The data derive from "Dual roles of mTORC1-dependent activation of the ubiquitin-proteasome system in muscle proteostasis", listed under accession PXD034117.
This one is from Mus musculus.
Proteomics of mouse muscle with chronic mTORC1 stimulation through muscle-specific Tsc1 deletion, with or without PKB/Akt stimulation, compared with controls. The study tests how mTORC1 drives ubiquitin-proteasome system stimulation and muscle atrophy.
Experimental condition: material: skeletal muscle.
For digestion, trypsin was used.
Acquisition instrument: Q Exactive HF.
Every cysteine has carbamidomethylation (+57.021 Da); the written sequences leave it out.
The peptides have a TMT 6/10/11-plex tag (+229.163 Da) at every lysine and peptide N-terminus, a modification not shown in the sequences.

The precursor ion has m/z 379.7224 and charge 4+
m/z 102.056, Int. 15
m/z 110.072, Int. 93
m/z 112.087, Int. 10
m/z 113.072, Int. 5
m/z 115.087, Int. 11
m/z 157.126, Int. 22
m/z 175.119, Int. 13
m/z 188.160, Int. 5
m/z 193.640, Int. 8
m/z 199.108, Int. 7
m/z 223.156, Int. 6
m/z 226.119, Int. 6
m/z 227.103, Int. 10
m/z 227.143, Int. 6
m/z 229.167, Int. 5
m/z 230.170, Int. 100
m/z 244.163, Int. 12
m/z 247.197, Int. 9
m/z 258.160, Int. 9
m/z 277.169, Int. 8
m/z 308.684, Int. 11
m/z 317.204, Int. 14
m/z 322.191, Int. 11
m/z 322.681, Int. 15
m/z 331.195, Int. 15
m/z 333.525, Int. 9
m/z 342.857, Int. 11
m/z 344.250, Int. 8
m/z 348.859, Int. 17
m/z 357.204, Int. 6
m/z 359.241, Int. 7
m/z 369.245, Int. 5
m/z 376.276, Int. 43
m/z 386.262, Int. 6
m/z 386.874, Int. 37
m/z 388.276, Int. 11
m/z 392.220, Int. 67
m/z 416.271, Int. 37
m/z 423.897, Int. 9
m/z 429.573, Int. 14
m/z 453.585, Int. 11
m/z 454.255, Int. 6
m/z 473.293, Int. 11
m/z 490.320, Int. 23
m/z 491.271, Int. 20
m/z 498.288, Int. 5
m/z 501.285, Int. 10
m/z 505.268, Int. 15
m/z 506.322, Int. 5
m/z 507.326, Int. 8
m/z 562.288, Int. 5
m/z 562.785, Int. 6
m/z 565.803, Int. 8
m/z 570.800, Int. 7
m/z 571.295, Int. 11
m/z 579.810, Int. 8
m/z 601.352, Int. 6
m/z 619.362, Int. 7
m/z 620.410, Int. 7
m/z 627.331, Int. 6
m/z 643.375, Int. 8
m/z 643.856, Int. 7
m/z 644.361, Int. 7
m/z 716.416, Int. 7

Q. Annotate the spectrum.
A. y1+ +K = 376.276, y2+ +N = 490.320, y3+ +E = 619.362, y4+ +P = 716.416, y6++ +ER = 501.285, y7++ +E = 565.803, b1++ +R = 193.640, b2++ +E = 258.160, b3+ +E = 644.361, b3++ = 322.681, b6+++ +RPE = 342.857, b7++ +N = 570.800, y2-NH3+ = 473.293, y3-H2O+ = 601.352, b2-NH3+ = 498.288, b3-NH3+ = 627.331, b4-NH3++ = 392.220, b6-NH3++ = 505.268, b7-NH3++ = 562.288, imm(E) = 102.056, imm(R-NH3) = 112.087, whole tag = 230.170, b7-NH3++ 13C = 562.785

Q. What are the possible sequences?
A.
  REERPENK: 99%

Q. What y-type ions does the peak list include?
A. y1, y2, y3, y4, y6 and y7.